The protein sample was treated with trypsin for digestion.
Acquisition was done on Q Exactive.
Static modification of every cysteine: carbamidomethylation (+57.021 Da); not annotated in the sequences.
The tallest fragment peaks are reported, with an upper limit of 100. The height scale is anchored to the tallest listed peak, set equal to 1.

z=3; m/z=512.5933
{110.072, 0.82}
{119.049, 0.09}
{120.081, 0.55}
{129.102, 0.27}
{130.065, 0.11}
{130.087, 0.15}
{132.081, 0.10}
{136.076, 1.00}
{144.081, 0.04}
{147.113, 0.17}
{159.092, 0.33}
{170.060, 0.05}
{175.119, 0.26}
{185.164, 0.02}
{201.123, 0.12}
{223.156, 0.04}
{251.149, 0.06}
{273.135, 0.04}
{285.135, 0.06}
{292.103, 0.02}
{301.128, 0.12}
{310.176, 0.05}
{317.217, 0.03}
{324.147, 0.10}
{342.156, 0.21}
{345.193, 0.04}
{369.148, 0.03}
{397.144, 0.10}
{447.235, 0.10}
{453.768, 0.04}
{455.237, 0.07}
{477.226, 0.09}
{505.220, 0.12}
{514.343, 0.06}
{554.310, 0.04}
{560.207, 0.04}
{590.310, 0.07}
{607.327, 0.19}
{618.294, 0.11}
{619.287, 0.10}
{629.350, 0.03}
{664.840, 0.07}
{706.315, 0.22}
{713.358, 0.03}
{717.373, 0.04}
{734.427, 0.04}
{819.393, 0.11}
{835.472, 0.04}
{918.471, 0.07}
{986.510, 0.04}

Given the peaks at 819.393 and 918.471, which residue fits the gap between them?
Delta = 99.078; match: valine (V) (residue mass 99.068).

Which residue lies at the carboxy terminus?
K = lysine.

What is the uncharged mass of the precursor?
1534.758 Da [(m/z − 1.00728) × 3].

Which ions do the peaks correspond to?
110.07,imm(H)
120.08,imm(F)
129.10,y1-H2O
130.09,y1-NH3
136.08,imm(Y)
147.11,y1
201.12,internal LS
223.16,internal HL-CO
251.15,internal HL
273.14,internal HY-CO
285.14,internal FH
301.13,internal HY
310.18,y2
342.16,internal GFH
397.14,internal SGDH
447.24,y3
455.24,internal GFHL
477.23,a4
505.22,b4
619.29,y5
706.32,y6
717.37,b6
819.39,y7
918.47,y8

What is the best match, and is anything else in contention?
YGFHLVLSGDHYK
Confidence in the match: firm